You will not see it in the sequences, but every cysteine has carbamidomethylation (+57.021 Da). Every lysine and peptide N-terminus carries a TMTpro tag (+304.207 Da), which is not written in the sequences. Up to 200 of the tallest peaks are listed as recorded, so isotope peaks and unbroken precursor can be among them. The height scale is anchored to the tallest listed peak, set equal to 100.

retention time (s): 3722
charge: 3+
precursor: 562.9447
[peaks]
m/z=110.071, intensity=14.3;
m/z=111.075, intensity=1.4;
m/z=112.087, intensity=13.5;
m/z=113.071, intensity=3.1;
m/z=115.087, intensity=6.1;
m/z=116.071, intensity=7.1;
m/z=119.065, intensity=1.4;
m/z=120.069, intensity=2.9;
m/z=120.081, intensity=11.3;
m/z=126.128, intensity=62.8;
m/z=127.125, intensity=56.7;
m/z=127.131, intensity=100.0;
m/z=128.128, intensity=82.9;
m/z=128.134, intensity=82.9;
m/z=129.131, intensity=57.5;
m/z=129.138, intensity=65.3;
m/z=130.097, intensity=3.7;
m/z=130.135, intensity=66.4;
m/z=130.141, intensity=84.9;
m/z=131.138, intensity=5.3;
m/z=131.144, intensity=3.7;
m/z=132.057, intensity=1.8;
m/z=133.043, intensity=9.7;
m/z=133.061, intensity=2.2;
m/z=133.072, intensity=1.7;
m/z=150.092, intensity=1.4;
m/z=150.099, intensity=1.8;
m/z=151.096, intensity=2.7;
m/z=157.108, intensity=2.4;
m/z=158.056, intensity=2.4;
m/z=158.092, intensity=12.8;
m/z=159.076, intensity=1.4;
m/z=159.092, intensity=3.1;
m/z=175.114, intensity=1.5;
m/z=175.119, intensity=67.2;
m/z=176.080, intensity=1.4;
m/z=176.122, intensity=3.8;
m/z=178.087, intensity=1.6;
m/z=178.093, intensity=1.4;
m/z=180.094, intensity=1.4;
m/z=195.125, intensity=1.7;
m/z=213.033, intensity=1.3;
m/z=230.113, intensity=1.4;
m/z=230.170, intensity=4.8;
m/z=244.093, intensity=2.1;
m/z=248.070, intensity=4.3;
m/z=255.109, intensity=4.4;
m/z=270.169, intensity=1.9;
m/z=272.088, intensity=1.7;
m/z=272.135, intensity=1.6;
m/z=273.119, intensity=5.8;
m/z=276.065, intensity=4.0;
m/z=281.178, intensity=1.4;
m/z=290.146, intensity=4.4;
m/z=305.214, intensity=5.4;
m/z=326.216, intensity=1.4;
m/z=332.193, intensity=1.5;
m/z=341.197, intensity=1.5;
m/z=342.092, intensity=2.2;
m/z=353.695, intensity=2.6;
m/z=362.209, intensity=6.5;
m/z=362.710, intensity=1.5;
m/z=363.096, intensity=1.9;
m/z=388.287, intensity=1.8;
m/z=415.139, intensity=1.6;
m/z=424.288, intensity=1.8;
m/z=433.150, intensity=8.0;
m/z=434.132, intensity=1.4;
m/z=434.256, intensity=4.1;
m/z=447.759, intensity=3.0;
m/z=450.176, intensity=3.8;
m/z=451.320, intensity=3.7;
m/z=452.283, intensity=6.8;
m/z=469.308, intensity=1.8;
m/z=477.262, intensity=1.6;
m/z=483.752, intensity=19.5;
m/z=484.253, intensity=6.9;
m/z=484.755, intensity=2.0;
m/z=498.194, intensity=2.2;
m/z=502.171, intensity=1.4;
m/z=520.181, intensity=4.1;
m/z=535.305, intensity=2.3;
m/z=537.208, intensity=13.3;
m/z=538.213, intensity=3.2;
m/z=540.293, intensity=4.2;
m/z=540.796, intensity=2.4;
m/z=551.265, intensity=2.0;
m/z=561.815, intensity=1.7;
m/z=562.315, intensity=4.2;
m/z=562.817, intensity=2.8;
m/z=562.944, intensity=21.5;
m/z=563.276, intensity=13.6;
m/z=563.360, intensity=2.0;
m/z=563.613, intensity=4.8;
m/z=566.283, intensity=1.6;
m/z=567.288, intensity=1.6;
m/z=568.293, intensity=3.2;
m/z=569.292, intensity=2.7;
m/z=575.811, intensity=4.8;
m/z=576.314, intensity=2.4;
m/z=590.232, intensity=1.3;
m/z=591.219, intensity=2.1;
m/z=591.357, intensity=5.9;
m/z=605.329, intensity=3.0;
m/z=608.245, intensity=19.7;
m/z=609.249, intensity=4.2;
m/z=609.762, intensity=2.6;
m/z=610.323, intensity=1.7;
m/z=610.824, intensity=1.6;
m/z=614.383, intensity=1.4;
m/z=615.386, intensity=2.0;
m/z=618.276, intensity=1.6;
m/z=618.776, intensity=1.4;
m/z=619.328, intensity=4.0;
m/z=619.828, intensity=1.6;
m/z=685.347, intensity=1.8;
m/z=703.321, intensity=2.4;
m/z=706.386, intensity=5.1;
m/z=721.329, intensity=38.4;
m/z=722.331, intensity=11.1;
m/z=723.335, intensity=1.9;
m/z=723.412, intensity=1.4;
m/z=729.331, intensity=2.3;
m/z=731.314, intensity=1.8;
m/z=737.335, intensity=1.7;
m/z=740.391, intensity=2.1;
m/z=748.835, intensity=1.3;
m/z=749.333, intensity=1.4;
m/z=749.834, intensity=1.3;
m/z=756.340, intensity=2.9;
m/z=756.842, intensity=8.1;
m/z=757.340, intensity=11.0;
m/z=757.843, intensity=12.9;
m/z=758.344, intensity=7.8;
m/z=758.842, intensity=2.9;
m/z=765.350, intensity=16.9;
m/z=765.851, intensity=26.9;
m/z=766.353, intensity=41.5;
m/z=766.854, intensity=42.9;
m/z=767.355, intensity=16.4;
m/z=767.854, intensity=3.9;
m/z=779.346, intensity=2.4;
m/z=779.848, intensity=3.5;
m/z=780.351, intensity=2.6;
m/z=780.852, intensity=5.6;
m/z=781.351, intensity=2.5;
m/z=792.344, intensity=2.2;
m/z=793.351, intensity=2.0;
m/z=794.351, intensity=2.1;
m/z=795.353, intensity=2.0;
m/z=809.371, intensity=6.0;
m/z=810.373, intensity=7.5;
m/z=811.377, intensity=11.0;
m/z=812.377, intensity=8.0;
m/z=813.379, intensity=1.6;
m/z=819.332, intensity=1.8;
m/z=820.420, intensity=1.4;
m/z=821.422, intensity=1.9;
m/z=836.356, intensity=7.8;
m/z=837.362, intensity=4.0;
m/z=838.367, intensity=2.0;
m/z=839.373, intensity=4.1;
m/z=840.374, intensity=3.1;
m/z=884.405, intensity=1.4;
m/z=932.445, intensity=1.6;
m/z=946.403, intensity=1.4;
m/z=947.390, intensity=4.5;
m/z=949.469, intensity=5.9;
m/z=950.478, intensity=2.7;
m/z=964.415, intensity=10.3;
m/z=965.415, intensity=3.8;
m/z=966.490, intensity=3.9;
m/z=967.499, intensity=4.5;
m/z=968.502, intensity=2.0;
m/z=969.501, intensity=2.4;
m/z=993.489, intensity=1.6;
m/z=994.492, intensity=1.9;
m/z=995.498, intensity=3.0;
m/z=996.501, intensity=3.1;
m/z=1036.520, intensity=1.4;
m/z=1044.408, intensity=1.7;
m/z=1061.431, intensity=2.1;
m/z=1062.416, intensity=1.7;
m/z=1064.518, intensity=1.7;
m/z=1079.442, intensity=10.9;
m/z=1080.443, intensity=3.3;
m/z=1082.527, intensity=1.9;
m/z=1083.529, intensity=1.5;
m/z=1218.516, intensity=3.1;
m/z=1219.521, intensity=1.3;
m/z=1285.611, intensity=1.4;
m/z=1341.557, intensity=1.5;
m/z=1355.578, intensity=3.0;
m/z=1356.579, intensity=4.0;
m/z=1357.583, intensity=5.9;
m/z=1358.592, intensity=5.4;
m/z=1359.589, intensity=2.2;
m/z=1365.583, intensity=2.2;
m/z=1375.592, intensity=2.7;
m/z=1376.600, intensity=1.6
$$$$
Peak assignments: 175.12 y1 | 290.15 y2 | 450.18 y3 | 537.21 y4 | 608.25 y5 | 721.33 y6 | 836.36 y7 | 964.42 y8 | 1079.44 y9 | 618.28 y10^2 | 452.28 b1 | 723.41 b3 | 362.21 b3^2 | 966.49 b5 | 483.75 b5^2 | 540.29 b6^2 | 575.81 b7^2 | 619.33 b8^2 | 157.11 y1-H2O | 158.09 y1-NH3 | 272.14 y2-H2O | 273.12 y2-NH3 | 433.15 y3-NH3 | 520.18 y4-NH3 | 590.23 y5-H2O | 591.22 y5-NH3 | 703.32 y6-H2O | 819.33 y7-NH3 | 946.40 y8-H2O | 947.39 y8-NH3 | 1061.43 y9-H2O | 1062.42 y9-NH3 | 1218.52 y10-NH3 | 609.76 y10-NH3^2 | 591.36 b2-NH3 | 706.39 b3-NH3 | 353.70 b3-NH3^2 | 949.47 b5-NH3 | 610.32 b8-H2O^2 | 424.29 a1 | 562.94 precursor^3 | 159.08 internal-AS | 244.09 internal-DQ | 248.07 internal-SC | 276.07 internal-CD | 363.10 internal-SCD | 434.13 internal-ASCD | 112.09 immonium R-NH3 | 120.08 immonium F | 133.04 immonium C(cam) | 305.21 intact tag | 126.13 reporter | 127.13 reporter | 127.13 reporter | 128.13 reporter | 128.13 reporter | 129.13 reporter | 129.14 reporter | 130.14 reporter | 130.14 reporter | 131.14 reporter | 131.14 reporter | 176.12 y1 iso1 | 362.71 b3^2 iso1 | 484.25 b5^2 iso1 | 484.76 b5^2 iso2 | 538.21 y4 iso1 | 540.80 b6^2 iso1 | 563.28 precursor^3 iso1 | 563.61 precursor^3 iso2 | 576.31 b7^2 iso1 | 609.25 y5 iso1 | 610.82 b8-H2O^2 iso1 | 618.78 y10^2 iso1 | 619.83 b8^2 iso1 | 722.33 y6 iso1 | 723.34 y6 iso2 | 837.36 y7 iso1 | 838.37 y7 iso2 | 950.48 b5-NH3 iso1 | 965.42 y8 iso1 | 967.50 b5 iso1 | 968.50 b5 iso2 | 969.50 b5 iso3 | 1080.44 y9 iso1 | 1219.52 y10-NH3 iso1
Plausible peptides:
#1 FRDQDLASCDR [near certain, 99%]
Modifications: only the fixed ones
Chemical formula: C63[13C]7H112N20[15N]2O24S
Mass error: +0.4 ppm
Matched intensity: 71%
Bond coverage: 10 of 10
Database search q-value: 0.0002
Protein: Putative RNA-binding protein Luc7-like 2 (LUC7L2, Q9Y383)
Protein positions: 340-350
Taxon: Homo sapiens
Order not shown by the fragments: none

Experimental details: The sample was taken from Homo sapiens. The peptides come from proteins digested with trypsin. Precursors were fragmented using HCD; instrument: Orbitrap Exploris 480.